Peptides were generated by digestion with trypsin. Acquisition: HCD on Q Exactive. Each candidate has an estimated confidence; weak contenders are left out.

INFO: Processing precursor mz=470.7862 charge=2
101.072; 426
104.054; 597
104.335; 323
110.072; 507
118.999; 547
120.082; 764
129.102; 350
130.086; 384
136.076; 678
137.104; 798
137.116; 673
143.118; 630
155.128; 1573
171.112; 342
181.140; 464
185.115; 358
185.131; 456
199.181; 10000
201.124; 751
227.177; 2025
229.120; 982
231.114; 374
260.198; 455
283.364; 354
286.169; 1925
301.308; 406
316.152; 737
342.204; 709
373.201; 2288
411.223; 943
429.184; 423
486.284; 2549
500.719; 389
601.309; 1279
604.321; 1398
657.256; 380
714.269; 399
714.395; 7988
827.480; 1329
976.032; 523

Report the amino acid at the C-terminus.
K, lysine.

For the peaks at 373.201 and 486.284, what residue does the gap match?
A gap of 113.083 fits leucine or isoleucine (L/I), residue mass 113.084.

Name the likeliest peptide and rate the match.
LILDLSMK[Label:13C(6)15N(2)], 0.99

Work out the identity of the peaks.
199.181,a2+
714.395,y6+
486.284,y4+
373.201,y3+
227.177,b2+
286.169,y2+
155.128,y1+
827.480,y7+
601.309,y5+
229.120,internal LD
201.124,internal LS
316.152,internal DLS
342.204,internal ILD
137.116,y1-H2O+
104.054,M immonium

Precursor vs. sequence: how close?
Theory gives m/z 470.7850; the error is then +2.6 ppm.